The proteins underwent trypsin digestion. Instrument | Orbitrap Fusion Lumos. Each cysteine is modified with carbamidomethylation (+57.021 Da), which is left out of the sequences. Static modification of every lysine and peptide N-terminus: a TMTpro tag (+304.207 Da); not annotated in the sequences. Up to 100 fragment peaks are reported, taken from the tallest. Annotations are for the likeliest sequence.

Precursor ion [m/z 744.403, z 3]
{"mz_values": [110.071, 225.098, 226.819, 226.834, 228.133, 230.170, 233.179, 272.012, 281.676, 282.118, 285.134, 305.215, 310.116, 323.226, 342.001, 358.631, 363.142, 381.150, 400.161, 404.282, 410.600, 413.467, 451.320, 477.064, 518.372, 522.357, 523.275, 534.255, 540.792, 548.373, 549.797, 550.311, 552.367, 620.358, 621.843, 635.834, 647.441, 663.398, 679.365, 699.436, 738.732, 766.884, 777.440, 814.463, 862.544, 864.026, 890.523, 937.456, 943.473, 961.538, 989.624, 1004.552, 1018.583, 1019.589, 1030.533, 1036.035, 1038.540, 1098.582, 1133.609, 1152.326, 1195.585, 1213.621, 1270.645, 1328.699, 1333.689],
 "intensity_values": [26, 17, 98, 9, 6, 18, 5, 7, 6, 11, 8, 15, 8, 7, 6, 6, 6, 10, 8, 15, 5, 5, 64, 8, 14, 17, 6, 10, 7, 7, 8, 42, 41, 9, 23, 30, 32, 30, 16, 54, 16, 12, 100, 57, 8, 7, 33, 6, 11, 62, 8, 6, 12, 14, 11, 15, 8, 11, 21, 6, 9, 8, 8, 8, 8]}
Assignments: {"110.071": "imm(H)", "228.133": "internal LN", "285.134": "internal HF", "305.215": "cleaved tag", "310.116": "internal GN(deam)H", "381.150": "internal AGN(deam)H", "400.161": "internal N(deam)HF", "451.320": "y1", "540.792": "y6-H2O^2+", "549.797": "y6^2+", "550.311": "b3", "552.367": "y2", "635.834": "b10^2+", "663.398": "b4", "699.436": "y3", "738.732": "p-NH3^3+", "766.884": "b12^2+", "777.440": "b5", "814.463": "y4", "890.523": "b6", "961.538": "y5", "1018.583": "b8", "1019.589": "b8 13C", "1098.582": "y6", "1133.609": "b9", "1213.621": "y7", "1270.645": "y8"}
Best candidate: SGTLNIAGN(deam)HFDFTK
Chance of being right: 99%
Calculated monoisotopic mass: 2230.1879 Da
Backbone bonds with an ion: 12 of 14
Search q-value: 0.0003
Observed mass: 2230.187 Da
Stretches of unproven order: S1-T3